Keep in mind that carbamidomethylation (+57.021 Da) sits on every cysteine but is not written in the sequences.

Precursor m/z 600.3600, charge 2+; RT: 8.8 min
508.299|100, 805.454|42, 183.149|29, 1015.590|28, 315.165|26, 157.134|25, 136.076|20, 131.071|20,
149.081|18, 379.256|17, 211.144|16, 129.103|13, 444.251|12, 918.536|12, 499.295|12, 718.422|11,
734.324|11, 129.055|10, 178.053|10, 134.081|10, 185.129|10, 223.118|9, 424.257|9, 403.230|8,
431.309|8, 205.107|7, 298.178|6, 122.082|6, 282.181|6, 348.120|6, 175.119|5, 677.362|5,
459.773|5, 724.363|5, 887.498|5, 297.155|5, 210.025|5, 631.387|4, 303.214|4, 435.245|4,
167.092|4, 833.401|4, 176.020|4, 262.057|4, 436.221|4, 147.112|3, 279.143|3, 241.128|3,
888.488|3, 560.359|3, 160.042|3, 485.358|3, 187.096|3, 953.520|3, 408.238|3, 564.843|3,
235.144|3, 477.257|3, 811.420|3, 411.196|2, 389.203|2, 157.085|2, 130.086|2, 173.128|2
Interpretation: ALPLSSAEKRK
Match probability: 0.99
Next best: -
Mods: none | Formula: C52H94N16O16 | Theoretical neutral mass: 1198.7034 Da | Mass error: +1.7 ppm | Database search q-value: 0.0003 | Species: Mus musculus
Peak identities:
508.299|100 "y9++", 805.454|42 "y7", 183.149|29 "int. LP-CO", 1015.590|28 "y9", 315.165|26 "?", 157.134|25 "a2", 136.076|20 "?", 131.071|20 "?",
149.081|18 "?", 379.256|17 "?", 211.144|16 "int. LP", 129.103|13 "y1-H2O", 444.251|12 "?", 918.536|12 "y8", 499.295|12 "y9-H2O++", 718.422|11 "y6",
734.324|11 "?", 129.055|10 "?", 178.053|10 "?", 134.081|10 "?", 185.129|10 "b2", 223.118|9 "?", 424.257|9 "?", 403.230|8 "y7++",
431.309|8 "y3", 205.107|7 "?", 298.178|6 "int. PLS", 122.082|6 "?", 282.181|6 "b3", 348.120|6 "?", 175.119|5 "?", 677.362|5 "?",
459.773|5 "y8++", 724.363|5 "?", 887.498|5 "?", 297.155|5 "?", 210.025|5 "?", 631.387|4 "y5", 303.214|4 "y2", 435.245|4 "?",
167.092|4 "?", 833.401|4 "?", 176.020|4 "?", 262.057|4 "?", 436.221|4 "?", 147.112|3 "y1", 279.143|3 "?", 241.128|3 "?",
888.488|3 "?", 560.359|3 "?", 160.042|3 "?", 485.358|3 "?", 187.096|3 "?", 953.520|3 "?", 408.238|3 "?", 564.843|3 "y10++",
235.144|3 "?", 477.257|3 "?", 811.420|3 "?", 411.196|2 "?", 389.203|2 "?", 157.085|2 "?", 130.086|2 "y1-NH3", 173.128|2 "?"

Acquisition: Taxon: Mus musculus. Sample conditions: material: testis lysate; time: 17-18 days postpartum; treatment: anti-DICER immunoprecipitation; extract: immunoprecipitate, on-bead trypsin digest. Proteins were cut into peptides with trypsin. Instrument and fragmentation method: Q Exactive HF-X, HCD.